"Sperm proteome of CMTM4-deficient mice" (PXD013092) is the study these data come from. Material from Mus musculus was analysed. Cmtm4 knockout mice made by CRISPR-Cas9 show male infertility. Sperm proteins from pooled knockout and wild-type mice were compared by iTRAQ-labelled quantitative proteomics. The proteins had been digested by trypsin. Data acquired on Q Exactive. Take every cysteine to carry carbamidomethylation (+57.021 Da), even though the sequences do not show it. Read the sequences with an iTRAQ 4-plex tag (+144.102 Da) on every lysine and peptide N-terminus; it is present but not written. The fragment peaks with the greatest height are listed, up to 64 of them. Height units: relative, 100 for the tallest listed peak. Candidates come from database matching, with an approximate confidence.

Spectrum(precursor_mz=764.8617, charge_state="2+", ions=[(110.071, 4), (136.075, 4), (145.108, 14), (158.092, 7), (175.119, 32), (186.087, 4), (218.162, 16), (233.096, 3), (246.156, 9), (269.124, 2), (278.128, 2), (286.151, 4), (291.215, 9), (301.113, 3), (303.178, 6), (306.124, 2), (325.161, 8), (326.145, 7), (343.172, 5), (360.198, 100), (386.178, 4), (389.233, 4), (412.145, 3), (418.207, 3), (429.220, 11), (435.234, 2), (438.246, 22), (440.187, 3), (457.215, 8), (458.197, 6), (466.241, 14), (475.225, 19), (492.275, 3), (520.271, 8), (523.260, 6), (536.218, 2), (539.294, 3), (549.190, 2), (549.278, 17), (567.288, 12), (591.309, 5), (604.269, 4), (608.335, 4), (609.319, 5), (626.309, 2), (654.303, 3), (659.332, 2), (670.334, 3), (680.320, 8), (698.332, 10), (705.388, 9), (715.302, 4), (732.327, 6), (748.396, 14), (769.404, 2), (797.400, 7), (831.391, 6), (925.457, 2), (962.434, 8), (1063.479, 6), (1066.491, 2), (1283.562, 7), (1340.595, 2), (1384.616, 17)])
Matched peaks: {"y1 +R": 175.12, "y3 +GQ": 360.20, "y4 +N[Deamidated]": 475.23, "y5 +E": 604.27, "y6 +Q": 732.33, "y7 +V": 831.39, "y8 +M": 962.43, "y9 +T": 1063.48, "y11 +GY": 1283.56, "b1 +T": 246.16, "b2 +G": 303.18, "b3 +Y": 466.24, "b4 +T": 567.29, "b5 +M": 698.33, "b6 +V": 797.40, "b7 +Q": 925.46, "y1-NH3": 158.09, "y2-NH3": 286.15, "y3-NH3": 343.17, "y4-H2O": 457.22, "y4-NH3": 458.20, "y6-NH3": 715.30, "b4-H2O": 549.28, "b5-H2O": 680.32, "a1": 218.16, "a3": 438.25, "a4": 539.29, "a5": 670.33, "a6": 769.40, "internal GQ": 186.09, "internal TM": 233.10, "internal N[Deamidated]GQ": 301.11, "imm. Y": 136.08, "whole tag": 145.11}
Proposed sequence: TGYTMVQEN[Deamidated]GQR (0.99)
Calculated monoisotopic mass: 1527.7109 Da | Mass error: -1.4 ppm | Explained intensity: 72% | Backbone bonds with an ion: 10 of 11 | Precursor neutral mass: 1527.709 Da | Residues whose order the peaks leave open: G10-Q11